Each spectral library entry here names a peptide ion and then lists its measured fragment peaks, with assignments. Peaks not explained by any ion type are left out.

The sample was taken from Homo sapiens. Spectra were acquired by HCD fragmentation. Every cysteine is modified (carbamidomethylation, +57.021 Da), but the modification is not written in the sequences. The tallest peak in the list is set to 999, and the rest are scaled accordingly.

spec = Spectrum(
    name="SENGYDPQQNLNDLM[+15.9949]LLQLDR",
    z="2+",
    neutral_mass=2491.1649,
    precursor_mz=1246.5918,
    mass=np.array([136.076, 172.071, 175.119, 217.082, 226.118, 290.144, 354.177, 388.146, 403.229, 450.161, 468.219, 531.288, 534.183, 581.303, 644.371, 648.226, 649.214, 666.236, 757.454, 840.494, 881.977, 891.351, 904.497, 904.964, 905.470, 913.975, 953.574, 1017.574, 1019.403, 1116.434, 1132.605, 1182.644, 1409.770, 1473.773, 1584.801, 1601.851, 1762.946, 1826.934, 1941.961]),
    RelativeIntensity=np.array([58, 52, 352, 113, 227, 260, 260, 134, 470, 311, 124, 999, 48, 57, 496, 138, 138, 357, 462, 169, 199, 149, 320, 47, 387, 713, 130, 268, 164, 45, 224, 159, 168, 293, 135, 170, 166, 446, 94]),
    label=["immonium Y", "int. NG", "y1", "b2", "int. PQ", "y2", "int. PQQ", "b4", "y3", "int. NGYD", "int. PQQN", "y4", "b5-NH3", "int. PQQNL", "y5", "b6-H2O", "b6-NH3", "b6", "y6", "y7-CH4SO", "y15-CH4SO²⁺", "b8", "y7", "y15-H2O²⁺", "y15-NH3²⁺", "y15²⁺", "y8-CH4SO", "y8", "b9", "b10-NH3", "y9", "y10-CH4SO", "y12-CH4SO", "y12", "y13-NH3", "y13", "y15-CH4SO", "y15", "y16"]
)
Conf.: confident, 99%